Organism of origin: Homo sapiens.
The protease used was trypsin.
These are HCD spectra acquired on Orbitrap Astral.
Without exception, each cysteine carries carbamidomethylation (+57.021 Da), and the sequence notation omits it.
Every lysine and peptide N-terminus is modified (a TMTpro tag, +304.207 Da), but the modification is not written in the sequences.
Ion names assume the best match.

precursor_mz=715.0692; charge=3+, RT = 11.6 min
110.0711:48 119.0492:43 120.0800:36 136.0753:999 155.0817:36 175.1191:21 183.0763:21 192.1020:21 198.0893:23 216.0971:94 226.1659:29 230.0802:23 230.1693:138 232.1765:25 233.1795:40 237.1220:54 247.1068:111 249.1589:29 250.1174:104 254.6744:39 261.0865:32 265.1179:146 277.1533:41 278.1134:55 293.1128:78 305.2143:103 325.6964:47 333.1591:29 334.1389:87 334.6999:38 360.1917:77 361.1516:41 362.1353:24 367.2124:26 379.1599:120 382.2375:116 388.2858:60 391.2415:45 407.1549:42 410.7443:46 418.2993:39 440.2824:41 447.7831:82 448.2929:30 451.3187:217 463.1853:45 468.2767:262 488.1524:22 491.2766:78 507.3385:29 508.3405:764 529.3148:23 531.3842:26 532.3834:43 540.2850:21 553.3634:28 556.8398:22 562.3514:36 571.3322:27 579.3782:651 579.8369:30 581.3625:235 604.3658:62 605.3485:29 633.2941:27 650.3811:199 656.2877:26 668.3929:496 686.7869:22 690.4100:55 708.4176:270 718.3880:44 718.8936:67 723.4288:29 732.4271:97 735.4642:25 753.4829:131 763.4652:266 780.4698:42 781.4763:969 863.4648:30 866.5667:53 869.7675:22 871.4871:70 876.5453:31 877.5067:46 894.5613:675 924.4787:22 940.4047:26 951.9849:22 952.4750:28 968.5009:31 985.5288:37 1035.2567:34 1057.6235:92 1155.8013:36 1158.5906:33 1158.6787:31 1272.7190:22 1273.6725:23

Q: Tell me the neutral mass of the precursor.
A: Evaluating 3 × (m/z − 1.00728) gives 2142.186 Da.

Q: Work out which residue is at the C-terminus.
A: K (lysine).

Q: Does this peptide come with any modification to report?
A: No, none.

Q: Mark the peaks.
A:
| m/z | ion |
|---|---|
| 136.08 | Y immonium |
| 198.09 | TN-H2O internal |
| 216.10 | TN internal |
| 226.17 | y1++ |
| 237.12 | YT-CO internal |
| 247.11 | YT-H2O internal |
| 249.16 | IY-CO internal |
| 250.12 | NY-CO internal |
| 254.67 | y2++ |
| 265.12 | YT internal |
| 277.15 | IY internal |
| 278.11 | NY internal |
| 293.11 | YE internal |
| 305.21 | tag ion |
| 361.15 | YTN-H2O internal |
| 379.16 | YTN internal |
| 407.15 | NYE internal |
| 440.28 | a1 |
| 451.32 | y1 |
| 468.28 | b1 |
| 508.34 | y2 |
| 553.36 | a2 |
| 562.35 | y3-NH3 |
| 579.38 | y3 |
| 581.36 | b2 |
| 650.38 | b3-H2O |
| 668.39 | b3 |
| 690.41 | y4-H2O |
| 708.42 | y4 |
| 753.48 | a4 |
| 763.47 | b4-H2O |
| 781.48 | b4 |
| 866.57 | a5 |
| 871.49 | y5 |
| 876.55 | b5-H2O |
| 894.56 | b5 |
| 968.50 | y6-NH3 |
| 985.53 | y6 |
| 1057.62 | b6 |
| 1158.68 | b7 |
| 1272.72 | b8 |

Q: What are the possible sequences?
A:
  YISLIYTNYEAGK	0.99

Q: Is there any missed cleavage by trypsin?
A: No missed cleavages.

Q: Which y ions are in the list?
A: y1, y2, y3, y4, y5 and y6.

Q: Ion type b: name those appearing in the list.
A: b1, b2, b3, b4, b5, b6, b7 and b8.